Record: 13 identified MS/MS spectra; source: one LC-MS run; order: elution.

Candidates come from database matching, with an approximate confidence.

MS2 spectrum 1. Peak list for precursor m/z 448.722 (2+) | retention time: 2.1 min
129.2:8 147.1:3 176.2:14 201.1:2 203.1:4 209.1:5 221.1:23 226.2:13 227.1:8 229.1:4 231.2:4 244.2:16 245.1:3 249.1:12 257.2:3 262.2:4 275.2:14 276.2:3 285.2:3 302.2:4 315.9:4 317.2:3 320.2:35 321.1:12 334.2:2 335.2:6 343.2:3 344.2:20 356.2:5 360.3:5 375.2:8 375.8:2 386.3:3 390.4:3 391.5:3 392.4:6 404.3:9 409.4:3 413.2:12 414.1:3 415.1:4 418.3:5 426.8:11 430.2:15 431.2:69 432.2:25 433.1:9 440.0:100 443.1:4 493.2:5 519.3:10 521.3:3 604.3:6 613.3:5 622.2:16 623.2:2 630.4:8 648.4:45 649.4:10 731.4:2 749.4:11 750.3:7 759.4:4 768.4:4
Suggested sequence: FTEDEKK
Posterior probability: 0.99
Lower-ranked matches: none found
Modified residues: none
Measured neutral mass: 895.429 Da
Termini: one end was not made by the enzyme
Marked peaks:
129.2	y1-H2O
147.1	y1
221.1	a2
231.2	b2-H2O
249.1	b2
257.2	y2-H2O
275.2	y2
386.3	y3-H2O
404.3	y3
440.0	prec-H2O²⁺
493.2	b4
519.3	y4
604.3	b5-H2O
622.2	b5
623.2	b5+i
630.4	y5-H2O
648.4	y5
649.4	y5+i
731.4	y6-H2O
749.4	y6

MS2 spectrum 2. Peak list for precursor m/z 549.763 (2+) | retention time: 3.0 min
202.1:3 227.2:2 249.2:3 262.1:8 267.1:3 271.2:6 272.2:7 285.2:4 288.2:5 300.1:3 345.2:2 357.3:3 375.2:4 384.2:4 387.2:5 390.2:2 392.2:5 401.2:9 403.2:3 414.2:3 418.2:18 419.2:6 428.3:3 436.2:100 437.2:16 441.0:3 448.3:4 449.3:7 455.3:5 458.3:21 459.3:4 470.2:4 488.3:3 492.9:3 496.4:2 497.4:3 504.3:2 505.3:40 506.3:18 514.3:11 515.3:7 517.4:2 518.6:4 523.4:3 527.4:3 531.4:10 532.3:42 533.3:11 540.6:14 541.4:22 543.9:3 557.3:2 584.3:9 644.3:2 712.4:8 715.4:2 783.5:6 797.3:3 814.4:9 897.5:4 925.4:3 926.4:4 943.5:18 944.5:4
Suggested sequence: SNNAKEAVEH
Posterior probability: 0.99
Lower-ranked matches: none found
Modified residues: none
Protein: Apolipoprotein A-IV (APOA4, P06727)
Location: 39-48
Measured neutral mass: 1097.511 Da
Termini: one end was not made by the enzyme
Marked peaks:
202.1	b2
267.1	y2-H2O
285.2	y2
288.2	a3
384.2	y3
387.2	b4
392.2	y7²⁺
455.3	y4
515.3	b5
540.6	prec-H2O²⁺
584.3	y5
644.3	b6
712.4	y6
715.4	b7
783.5	y7
797.3	b8-NH3
814.4	b8
897.5	y8
925.4	b9-H2O
926.4	b9-NH3
943.5	b9
944.5	b9+i

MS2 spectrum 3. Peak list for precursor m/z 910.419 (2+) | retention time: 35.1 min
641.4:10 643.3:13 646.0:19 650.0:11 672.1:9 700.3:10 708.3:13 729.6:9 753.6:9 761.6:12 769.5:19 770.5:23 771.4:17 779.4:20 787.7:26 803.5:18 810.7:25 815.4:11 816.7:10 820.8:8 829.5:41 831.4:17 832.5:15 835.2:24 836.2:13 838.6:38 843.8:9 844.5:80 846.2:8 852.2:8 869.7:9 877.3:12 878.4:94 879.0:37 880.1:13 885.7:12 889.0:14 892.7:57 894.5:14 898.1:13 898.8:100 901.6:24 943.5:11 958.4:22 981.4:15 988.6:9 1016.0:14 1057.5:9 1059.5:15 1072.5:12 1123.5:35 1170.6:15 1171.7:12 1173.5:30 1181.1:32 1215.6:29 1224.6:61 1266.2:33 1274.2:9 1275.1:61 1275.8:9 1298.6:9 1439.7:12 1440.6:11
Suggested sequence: KDRQDGEEVLQC[Carbamidomethyl]M[Oxidation]PV
Posterior probability: 0.90
Lower-ranked matches: none found
Modified residues: carbamidomethylation on C12 and oxidation on M13
Protein: Complement C1r subcomponent-like protein (C1RL, Q9NZP8)
Location: 217-231
Measured neutral mass: 1818.823 Da
Termini: one end was not made by the enzyme
Marked peaks:
643.3	b5
700.3	b6
829.5	b7
901.6	prec-H2O²⁺
958.4	b8
1057.5	b9
1170.6	b10
1171.7	b10+i
1298.6	b11

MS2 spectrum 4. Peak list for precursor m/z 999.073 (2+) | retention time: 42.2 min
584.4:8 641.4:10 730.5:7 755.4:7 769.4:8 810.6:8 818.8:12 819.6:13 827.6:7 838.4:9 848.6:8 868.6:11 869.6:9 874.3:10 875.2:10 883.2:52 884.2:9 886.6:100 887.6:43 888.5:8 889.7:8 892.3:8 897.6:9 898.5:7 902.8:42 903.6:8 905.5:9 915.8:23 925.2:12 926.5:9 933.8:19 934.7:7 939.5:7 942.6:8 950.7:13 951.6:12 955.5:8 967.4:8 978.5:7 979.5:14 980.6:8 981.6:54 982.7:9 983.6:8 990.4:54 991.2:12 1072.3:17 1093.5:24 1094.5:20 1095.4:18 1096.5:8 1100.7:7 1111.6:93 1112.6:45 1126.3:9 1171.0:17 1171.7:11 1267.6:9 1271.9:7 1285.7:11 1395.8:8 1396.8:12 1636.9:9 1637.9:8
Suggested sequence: VNKEIQNAVN[Deamidated]GVKQIKTL
Posterior probability: 0.98
Lower-ranked matches: none found
Modified residues: deamidation on N10
Protein: Clusterin (CLU, P10909)
Location: 42-59
Measured neutral mass: 1996.131 Da
Marked peaks:
584.4	b5
730.5	y6
868.6	y8-H2O
883.2	b16²⁺
886.6	y8
887.6	y8+i
897.6	b8
978.5	b9-H2O
979.5	b9-NH3
980.6	b9-NH3+i
990.4	prec-H2O²⁺
1093.5	b10-H2O
1094.5	b10-H2O+i
1100.7	y10
1111.6	b10
1112.6	b10+i
1171.7	y11
1267.6	b12
1285.7	y12
1395.8	b13
1396.8	y13-NH3
1636.9	b15
1637.9	b15+i

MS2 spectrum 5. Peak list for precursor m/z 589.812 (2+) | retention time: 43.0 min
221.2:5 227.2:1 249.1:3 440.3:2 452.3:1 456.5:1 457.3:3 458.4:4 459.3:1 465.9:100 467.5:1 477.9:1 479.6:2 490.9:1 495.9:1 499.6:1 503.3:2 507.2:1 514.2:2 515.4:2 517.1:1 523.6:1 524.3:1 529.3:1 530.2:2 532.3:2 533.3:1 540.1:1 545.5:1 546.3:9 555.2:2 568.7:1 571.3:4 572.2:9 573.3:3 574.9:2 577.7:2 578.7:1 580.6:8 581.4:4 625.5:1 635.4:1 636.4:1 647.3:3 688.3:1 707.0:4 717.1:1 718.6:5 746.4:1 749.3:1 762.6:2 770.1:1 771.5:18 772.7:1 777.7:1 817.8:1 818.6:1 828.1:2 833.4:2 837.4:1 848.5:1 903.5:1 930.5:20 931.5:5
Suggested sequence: TFPSVRQSSGL
Posterior probability: 0.99
Lower-ranked matches: none found
Modified residues: none
Measured neutral mass: 1177.609 Da
Termini: one end was not made by the enzyme
Marked peaks:
221.2	a2
249.1	b2
465.9	y9²⁺
514.2	b5-H2O
647.3	y6
930.5	y9
931.5	y9+i

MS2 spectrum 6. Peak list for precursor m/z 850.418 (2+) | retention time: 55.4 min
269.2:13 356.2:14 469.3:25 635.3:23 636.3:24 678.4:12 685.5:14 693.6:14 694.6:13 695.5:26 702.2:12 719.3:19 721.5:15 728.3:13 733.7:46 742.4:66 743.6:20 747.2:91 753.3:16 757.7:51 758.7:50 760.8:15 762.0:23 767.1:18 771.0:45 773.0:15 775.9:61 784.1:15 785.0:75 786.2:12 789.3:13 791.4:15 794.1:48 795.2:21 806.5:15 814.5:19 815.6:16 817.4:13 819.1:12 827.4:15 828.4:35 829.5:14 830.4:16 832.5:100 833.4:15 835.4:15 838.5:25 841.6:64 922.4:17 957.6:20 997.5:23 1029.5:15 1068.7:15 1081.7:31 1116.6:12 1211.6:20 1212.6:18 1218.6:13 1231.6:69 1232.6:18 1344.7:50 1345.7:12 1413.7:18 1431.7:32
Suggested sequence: TN[Deamidated]QTGEAGRLSN[Deamidated]ISHL
Posterior probability: 0.95
Lower-ranked matches: none found
Modified residues: deamidation on N2 and deamidation on N12
Protein: N-acetyllactosaminide beta-1,3-N-acetylglucosaminyltransferase 2 (B3GNT2, Q9NY97)
Location: 78-93
Measured neutral mass: 1698.821 Da
Marked peaks:
269.2	y2
356.2	y3
469.3	y4
678.4	y13²⁺
742.4	y14²⁺
785.0	b15²⁺
841.6	prec-H2O²⁺
997.5	y9
1029.5	b10
1068.7	y10
1116.6	b11
1231.6	b12
1232.6	b12+i
1344.7	b13
1345.7	b13+i
1413.7	b14-H2O
1431.7	b14

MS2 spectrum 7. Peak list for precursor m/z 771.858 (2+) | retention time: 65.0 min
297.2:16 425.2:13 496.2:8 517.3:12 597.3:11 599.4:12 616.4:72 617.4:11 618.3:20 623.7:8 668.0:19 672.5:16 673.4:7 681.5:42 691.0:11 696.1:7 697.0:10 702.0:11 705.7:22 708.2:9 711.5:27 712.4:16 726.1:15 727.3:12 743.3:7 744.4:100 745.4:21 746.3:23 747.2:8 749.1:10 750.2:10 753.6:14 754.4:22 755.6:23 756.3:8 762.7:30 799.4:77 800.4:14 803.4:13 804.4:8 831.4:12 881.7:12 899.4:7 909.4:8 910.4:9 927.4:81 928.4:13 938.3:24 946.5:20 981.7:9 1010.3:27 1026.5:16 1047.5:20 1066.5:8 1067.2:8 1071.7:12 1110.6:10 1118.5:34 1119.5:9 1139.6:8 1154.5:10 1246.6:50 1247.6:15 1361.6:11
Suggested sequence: FLQQVQSDTAQN[Deamidated]Y
Posterior probability: 0.98
Lower-ranked matches: none found
Modified residues: deamidation on N12
Protein: Desmocollin-2 (DSC2, Q02487)
Location: 155-167
Measured neutral mass: 1541.701 Da
Marked peaks:
297.2	y2
425.2	y3
496.2	y4
517.3	b4
597.3	y5
599.4	b5-NH3
616.4	b5
617.4	b5+i
744.4	b6
745.4	b6+i
762.7	prec-H2O²⁺
799.4	y7
800.4	y7+i
803.4	a7
831.4	b7
909.4	y8-H2O
910.4	y8-NH3
927.4	y8
928.4	y8+i
946.5	b8
1026.5	y9
1047.5	b9
1118.5	b10
1119.5	b10+i
1154.5	y10
1246.6	b11
1247.6	b11+i
1361.6	b12

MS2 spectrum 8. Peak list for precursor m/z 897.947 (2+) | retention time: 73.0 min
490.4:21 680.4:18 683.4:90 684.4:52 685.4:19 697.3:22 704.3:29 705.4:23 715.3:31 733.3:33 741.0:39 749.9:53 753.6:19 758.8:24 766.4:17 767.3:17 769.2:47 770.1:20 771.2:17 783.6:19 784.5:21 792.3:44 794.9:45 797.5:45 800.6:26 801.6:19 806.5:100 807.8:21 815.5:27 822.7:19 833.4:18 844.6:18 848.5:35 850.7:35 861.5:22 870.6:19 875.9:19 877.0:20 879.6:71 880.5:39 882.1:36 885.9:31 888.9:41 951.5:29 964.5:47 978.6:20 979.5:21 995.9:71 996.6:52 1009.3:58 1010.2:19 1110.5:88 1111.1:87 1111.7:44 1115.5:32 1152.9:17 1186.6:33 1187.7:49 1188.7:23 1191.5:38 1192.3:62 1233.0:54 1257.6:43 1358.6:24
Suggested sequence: VEVDESGTRAAAATGTIF
Posterior probability: 0.99
Lower-ranked matches: none found
Modified residues: none
Protein: Plasma serine protease inhibitor (SERPINA5, P05154)
Location: 353-370
Measured neutral mass: 1793.879 Da
Termini: one end was not made by the enzyme
Marked peaks:
680.4	y7
815.5	b17²⁺
822.7	y9
848.5	y17²⁺
888.9	prec-H2O²⁺
978.6	y10
1115.5	b11
1186.6	b12
1257.6	b13
1358.6	b14

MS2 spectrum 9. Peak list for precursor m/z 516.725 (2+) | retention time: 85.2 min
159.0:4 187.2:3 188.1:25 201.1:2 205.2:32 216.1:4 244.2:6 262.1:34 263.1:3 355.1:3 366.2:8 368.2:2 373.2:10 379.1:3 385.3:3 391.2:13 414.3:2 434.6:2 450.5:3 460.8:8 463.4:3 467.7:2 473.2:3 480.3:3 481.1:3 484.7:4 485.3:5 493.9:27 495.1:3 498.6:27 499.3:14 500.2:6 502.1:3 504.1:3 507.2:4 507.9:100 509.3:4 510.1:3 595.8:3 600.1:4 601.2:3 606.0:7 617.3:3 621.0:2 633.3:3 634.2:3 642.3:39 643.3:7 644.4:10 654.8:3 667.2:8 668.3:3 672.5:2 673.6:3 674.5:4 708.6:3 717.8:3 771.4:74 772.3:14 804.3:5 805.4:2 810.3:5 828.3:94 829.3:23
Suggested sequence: DLHFEEGW
Posterior probability: 0.99
Lower-ranked matches: none found
Modified residues: none
Protein: Phosphatidylcholine-sterol acyltransferase (LCAT, P04180)
Location: 308-315
Measured neutral mass: 1031.435 Da
Termini: one end was not made by the enzyme
Marked peaks:
159.0	W immonium
188.1	y1-NH3
201.1	a2
205.2	y1
244.2	y2-H2O
262.1	y2
366.2	b3
373.2	y3-H2O
391.2	y3
507.9	prec-H2O²⁺
642.3	b5
643.3	b5+i
667.2	y5
668.3	y5+i
771.4	b6
772.3	b6+i
804.3	y6
805.4	y6+i
810.3	b7-H2O
828.3	b7
829.3	b7+i

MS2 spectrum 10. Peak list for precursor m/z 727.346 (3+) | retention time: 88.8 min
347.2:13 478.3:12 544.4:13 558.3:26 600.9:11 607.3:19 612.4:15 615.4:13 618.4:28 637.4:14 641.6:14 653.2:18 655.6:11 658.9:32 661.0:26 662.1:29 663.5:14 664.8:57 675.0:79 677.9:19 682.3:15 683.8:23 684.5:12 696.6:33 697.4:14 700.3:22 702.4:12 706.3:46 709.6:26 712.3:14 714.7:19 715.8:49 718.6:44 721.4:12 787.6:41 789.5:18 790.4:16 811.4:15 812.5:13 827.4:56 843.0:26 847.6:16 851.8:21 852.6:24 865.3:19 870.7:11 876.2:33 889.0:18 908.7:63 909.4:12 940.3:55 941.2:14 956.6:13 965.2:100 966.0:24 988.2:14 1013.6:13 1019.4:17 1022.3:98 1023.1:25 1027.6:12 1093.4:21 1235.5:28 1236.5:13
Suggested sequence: HNLLEGGQEDFESSGAGKIGL and a sodium ion in place of a proton (+21.982 Da), position not fixed by the fragments
Posterior probability: 0.90
Lower-ranked matches: none found
Protein: Keratin, type I cytoskeletal 9 (KRT9, P35527)
Location: 455-475
Measured neutral mass: 2179.016 Da
Marked peaks:
347.2	b3-H2O
478.3	b4
544.4	y11²⁺
558.3	y6
607.3	b5
615.4	y7
664.8	b19³⁺
696.6	b12²⁺
702.4	y8
787.6	y16²⁺
789.5	y9
847.6	b16²⁺
851.8	y17²⁺
876.2	b17²⁺
908.7	y18²⁺
940.3	b18²⁺ or y10
965.2	y19²⁺
1022.3	y20²⁺
1093.4	b10

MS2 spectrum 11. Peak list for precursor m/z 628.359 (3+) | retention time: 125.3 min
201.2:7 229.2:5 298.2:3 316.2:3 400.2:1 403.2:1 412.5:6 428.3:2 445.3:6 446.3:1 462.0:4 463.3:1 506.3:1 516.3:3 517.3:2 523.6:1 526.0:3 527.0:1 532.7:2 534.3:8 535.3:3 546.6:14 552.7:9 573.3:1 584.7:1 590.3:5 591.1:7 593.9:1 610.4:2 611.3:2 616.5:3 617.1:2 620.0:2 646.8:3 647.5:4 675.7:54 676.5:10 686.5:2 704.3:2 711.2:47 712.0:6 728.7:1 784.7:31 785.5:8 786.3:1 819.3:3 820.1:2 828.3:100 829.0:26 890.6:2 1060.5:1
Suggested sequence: N[Deamidated]LSFAGLEQVPKGLPAKL
Posterior probability: 0.95
Lower-ranked matches: none found
Modified residues: deamidation on N1
Protein: Monocyte differentiation antigen CD14 (CD14, P08571)
Location: 282-299
Measured neutral mass: 1882.055 Da
Marked peaks:
201.2	a2
229.2	b2
298.2	b3-H2O
316.2	b3
412.5	y8²⁺
445.3	b4-H2O
446.3	b4-H2O+i
462.0	y9²⁺
516.3	b5-H2O
517.3	b5-H2O+i
526.0	y10²⁺
534.3	b5
535.3	b5+i
546.6	y16-H2O³⁺
552.7	y16³⁺
646.8	y12²⁺
675.7	y13²⁺
711.2	y14²⁺
784.7	y15²⁺
828.3	y16²⁺

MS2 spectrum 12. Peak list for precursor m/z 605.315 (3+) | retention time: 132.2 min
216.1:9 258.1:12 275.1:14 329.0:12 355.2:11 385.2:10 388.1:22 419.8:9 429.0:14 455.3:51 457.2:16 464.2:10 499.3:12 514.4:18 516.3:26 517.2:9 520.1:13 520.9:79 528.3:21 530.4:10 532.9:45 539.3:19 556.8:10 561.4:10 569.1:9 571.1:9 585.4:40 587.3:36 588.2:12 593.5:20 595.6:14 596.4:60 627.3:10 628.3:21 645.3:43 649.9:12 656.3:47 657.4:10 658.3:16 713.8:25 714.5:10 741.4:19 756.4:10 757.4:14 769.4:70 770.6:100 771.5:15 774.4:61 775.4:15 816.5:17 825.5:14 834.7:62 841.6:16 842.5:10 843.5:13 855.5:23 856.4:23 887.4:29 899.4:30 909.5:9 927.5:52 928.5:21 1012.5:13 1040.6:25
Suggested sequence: SQIQAQISALEEQLQQ
Posterior probability: 0.99
Lower-ranked matches: none found
Modified residues: none
Protein: Keratin, type I cytoskeletal 10 (KRT10, P13645)
Location: 405-420
Measured neutral mass: 1812.923 Da
Termini: one end was not made by the enzyme
Marked peaks:
216.1	b2
258.1	y2-NH3
275.1	y2
388.1	y3
419.8	b8-H2O²⁺
429.0	b8²⁺
455.3	b9-H2O²⁺
457.2	b4
464.2	b9²⁺
516.3	y4
517.2	y4+i
520.9	b10²⁺
528.3	b5
585.4	b11²⁺
627.3	y5-H2O
628.3	y5-NH3 or a6
645.3	y5
649.9	b12²⁺
656.3	b6
657.4	b6+i
713.8	b13²⁺
741.4	a7
757.4	y6-NH3
769.4	b7
770.6	b14²⁺
774.4	y6
775.4	y6+i
834.7	b15²⁺
856.4	b8
887.4	y7
909.5	b9-H2O
927.5	b9
928.5	b9+i
1040.6	b10

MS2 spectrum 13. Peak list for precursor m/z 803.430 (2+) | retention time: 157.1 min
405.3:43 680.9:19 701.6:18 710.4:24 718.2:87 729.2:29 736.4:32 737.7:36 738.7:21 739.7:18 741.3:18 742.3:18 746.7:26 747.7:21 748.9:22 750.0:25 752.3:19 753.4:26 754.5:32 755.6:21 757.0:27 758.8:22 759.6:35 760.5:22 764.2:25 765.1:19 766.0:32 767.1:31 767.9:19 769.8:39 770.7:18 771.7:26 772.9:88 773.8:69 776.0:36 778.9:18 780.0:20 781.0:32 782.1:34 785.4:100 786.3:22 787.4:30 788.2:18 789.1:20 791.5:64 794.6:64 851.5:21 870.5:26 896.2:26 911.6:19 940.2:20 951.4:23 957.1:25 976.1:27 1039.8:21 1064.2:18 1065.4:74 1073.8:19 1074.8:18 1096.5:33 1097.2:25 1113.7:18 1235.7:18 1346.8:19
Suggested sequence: WPSGITIDFLTDKL
Posterior probability: 0.98
Lower-ranked matches: none found
Modified residues: none
Protein: Pro-epidermal growth factor (EGF, P01133)
Location: 643-656
Measured neutral mass: 1604.845 Da
Termini: one end was not made by the enzyme
Marked peaks:
710.4	y13²⁺
736.4	y6
794.6	prec-H2O²⁺
851.5	y7
870.5	b8
1065.4	y9
1235.7	y11
1346.8	b12

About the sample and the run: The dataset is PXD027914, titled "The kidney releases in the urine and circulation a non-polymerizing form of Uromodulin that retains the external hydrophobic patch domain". Source organism: Homo sapiens. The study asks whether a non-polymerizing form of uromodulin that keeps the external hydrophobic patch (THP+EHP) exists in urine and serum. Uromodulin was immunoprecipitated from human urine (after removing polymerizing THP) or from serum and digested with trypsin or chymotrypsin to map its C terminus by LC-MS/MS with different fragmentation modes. Sample details: method: Orbitrap Fusion Lumos, chymotrypsin digest, CID. Enzyme: chymotrypsin. Ion dissociation was performed by CID. Expect fragment mass errors of up to 0.5 m/z.